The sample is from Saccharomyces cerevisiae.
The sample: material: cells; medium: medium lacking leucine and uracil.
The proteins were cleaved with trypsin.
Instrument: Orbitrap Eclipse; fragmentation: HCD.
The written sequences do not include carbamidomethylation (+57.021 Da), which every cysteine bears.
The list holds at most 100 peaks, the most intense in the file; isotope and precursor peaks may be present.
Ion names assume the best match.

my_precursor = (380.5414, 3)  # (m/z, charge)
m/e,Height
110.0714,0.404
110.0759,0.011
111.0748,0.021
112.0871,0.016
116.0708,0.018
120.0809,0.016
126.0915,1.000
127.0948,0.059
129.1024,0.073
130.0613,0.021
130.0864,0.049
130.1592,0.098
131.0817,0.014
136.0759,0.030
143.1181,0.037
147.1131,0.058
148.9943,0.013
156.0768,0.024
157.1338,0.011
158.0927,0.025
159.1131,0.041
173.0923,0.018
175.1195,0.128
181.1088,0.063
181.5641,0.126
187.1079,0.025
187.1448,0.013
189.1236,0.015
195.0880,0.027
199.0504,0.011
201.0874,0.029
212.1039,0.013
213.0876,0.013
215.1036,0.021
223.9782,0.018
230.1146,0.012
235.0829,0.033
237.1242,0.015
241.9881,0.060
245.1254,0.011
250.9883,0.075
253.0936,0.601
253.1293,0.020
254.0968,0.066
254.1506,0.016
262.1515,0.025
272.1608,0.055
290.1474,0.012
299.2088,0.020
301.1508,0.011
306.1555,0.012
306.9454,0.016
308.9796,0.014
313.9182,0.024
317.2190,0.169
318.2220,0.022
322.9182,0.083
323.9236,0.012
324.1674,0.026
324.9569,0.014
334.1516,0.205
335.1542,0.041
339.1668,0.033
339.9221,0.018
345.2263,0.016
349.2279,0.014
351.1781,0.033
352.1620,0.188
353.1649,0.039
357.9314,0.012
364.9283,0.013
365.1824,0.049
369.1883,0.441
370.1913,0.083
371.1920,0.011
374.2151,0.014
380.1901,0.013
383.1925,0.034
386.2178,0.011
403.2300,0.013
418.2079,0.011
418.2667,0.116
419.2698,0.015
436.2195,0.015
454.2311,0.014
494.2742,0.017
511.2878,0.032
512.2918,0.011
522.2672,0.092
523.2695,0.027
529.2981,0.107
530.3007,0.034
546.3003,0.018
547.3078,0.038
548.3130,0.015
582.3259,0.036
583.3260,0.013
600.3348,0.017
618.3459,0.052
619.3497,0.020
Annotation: y(1) 147.11; y(2) 317.22; y(2)^2 159.11; y(3) 418.27; y(4) 547.31; y(5) 618.35; b(2) 253.09; b(3) 352.16; b(4) 522.27; y(1)-H2O 129.10; y(1)-NH3 130.09; y(2)-H2O 299.21; y(4)-H2O 529.30; y(5)-H2O 600.33; y(6)-NH3^2 386.22; b(2)-H2O 235.08; b(3)-H2O 334.15; a(3) 324.17; a(4) 494.27; internal K(ac)AE 371.19; imm H 110.07; imm K(ac)-NH3 126.09; imm K(ac) 143.12; imm H iso1 111.07; imm K(ac)-NH3 iso1 127.09; b(2) iso1 254.10; y(2) iso1 318.22; b(3)-H2O iso1 335.15; b(3) iso1 353.16; y(3) iso1 419.27; b(4) iso1 523.27; y(4)-H2O iso1 530.30; y(4) iso1 548.31; y(5) iso1 619.35
Assignment: HDVK(ac)AETK(ac)K
Certainty: highly likely
Monoisotopic mass: 1138.5982 Da; Bond coverage: 7 of 8; Neutral mass: 1138.602 Da